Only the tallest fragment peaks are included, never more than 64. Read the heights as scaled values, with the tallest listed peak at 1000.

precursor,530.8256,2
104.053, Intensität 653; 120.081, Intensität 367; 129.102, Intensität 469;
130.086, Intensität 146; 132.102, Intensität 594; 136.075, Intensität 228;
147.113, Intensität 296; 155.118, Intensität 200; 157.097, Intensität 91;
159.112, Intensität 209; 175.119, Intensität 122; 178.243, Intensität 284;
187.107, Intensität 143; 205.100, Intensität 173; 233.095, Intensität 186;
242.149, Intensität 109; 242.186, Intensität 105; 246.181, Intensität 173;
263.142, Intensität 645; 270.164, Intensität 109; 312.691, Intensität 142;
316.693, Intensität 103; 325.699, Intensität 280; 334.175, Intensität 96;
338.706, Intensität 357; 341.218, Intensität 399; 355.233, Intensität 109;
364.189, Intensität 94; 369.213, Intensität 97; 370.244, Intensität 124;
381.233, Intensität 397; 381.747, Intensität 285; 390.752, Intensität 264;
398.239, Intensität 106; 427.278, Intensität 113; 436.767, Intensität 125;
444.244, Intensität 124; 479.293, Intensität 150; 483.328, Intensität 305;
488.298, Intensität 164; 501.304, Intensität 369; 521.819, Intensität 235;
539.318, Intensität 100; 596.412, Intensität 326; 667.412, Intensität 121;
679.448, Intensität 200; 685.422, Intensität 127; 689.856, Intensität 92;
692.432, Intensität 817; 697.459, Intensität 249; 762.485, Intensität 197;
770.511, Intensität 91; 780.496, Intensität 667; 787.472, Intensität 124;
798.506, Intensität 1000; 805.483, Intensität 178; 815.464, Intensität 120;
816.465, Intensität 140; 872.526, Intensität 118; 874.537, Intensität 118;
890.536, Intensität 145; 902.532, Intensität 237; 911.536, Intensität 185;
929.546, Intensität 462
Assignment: LKGAILTTML [confident, 99%]
PTMs: none
Error: +0.4 ppm
Intensity explained: 41%
Bond coverage: 7 of 9
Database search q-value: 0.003
Measured neutral mass: 1059.637 Da
Termini: one end was not made by the enzyme
Residues whose order the peaks leave open: L1-K2, G3-A4
Peak labels:
104.05	imm. M
132.10	y1+
242.15	internal-GAI
242.19	b2+
263.14	y2+
355.23	internal-GAIL
364.19	y3+
370.24	b4+
390.75	b8-H2O++
483.33	b5+
521.82	p-H2O++
596.41	b6+
679.45	b7-H2O+
697.46	b7+
770.51	a8+
780.50	b8-H2O+
798.51	b8+
911.54	b9-H2O+
929.55	b9+

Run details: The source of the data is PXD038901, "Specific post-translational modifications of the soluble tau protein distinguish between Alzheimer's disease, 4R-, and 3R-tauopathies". The origin of the sample is Homo sapiens. Sample conditions: material: post mortem brain cortex. The digesting enzyme was trypsin. MS/MS on Orbitrap Fusion Lumos, fragmentation by HCD.